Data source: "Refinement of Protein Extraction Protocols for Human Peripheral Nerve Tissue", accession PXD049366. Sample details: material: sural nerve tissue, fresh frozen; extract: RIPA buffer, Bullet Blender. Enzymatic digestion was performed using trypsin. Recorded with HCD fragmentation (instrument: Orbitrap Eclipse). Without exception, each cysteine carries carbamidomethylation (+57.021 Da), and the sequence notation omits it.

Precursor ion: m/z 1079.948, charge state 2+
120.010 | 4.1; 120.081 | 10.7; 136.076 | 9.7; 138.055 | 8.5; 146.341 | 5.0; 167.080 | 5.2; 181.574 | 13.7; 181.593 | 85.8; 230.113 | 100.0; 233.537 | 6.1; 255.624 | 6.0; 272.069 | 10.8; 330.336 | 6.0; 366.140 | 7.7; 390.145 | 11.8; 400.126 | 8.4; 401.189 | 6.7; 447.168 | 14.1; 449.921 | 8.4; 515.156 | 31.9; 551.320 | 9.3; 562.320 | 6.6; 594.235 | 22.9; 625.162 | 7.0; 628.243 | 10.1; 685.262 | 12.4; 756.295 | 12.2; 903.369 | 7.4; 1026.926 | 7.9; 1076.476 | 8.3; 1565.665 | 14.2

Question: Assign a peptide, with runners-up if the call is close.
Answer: (-17.03)-QCQDLGAFTESM(+15.99)VVFGCPN 99%

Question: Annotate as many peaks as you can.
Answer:
230.113,y2
390.145,y3
447.168,y4
594.235,y5
272.069,b2
400.126,b3
515.156,b4
628.243,b5
685.262,b6
756.295,b7
903.369,b8
1565.665,b14
120.081,Imm-F

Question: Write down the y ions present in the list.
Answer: y2, y3, y4 and y5.

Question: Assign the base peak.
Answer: The ion y2 gives the peak at m/z 230.113; it corresponds to the last 2 residues (PN), charge 1+.